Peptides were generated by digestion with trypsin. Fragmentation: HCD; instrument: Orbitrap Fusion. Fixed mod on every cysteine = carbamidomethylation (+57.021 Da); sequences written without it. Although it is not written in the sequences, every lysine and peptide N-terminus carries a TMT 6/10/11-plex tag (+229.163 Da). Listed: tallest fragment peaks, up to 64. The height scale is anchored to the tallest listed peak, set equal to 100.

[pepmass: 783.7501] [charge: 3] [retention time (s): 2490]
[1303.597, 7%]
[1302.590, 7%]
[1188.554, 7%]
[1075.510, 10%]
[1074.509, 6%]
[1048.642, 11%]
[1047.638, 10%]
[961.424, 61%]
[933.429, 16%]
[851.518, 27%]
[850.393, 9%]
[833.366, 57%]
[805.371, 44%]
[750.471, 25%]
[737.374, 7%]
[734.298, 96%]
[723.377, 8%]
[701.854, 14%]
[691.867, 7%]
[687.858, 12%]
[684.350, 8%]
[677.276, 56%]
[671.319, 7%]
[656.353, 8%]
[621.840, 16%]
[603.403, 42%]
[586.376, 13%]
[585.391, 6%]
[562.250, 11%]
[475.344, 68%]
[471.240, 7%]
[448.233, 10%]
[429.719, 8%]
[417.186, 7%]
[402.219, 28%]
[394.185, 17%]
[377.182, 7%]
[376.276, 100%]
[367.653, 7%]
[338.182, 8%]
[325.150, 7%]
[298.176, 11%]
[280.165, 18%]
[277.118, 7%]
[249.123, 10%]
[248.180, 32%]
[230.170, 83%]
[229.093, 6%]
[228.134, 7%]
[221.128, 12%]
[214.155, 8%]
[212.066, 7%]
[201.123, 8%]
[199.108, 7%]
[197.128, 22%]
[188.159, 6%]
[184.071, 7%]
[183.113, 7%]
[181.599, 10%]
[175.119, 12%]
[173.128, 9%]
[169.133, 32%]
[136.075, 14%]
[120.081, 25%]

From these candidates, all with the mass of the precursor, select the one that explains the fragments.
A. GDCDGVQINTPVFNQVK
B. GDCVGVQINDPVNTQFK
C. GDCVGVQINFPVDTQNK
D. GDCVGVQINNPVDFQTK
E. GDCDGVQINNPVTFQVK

It is E, GDCDGVQINNPVTFQVK. Matched ions (b and y): 11 for A, 3 for B, 3 for C, 3 for D and 15 for E.

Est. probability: 0.99
Fragment matches: 376.28 y1 +K; 475.34 y2 +V; 603.40 y3 +Q; 750.47 y4 +F; 851.52 y5 +T; 1047.64 y7 +PV; 402.22 b2 +GD; 562.25 b3 +C; 677.28 b4 +D; 734.30 b5 +G; 833.37 b6 +V; 961.42 b7 +Q; 1074.51 b8 +I; 1188.55 b9 +N; 1302.59 b10 +N; 585.39 y3-H2O; 586.38 y3-NH3; 805.37 a6; 933.43 a7; 169.13 internal-PV-CO; 173.13 internal-VT-CO; 183.11 internal-VT-H2O; 197.13 internal-PV; 201.12 internal-VT; 221.13 internal-TF-CO; 228.13 internal-VQ; 229.09 internal-NN; 249.12 internal-TF; 280.17 internal-PVT-H2O; 298.18 internal-PVT; 377.18 internal-TFQ; 120.08 imm(F); 230.17 whole tag; 1048.64 y7 M+1; 1303.60 b10 M+1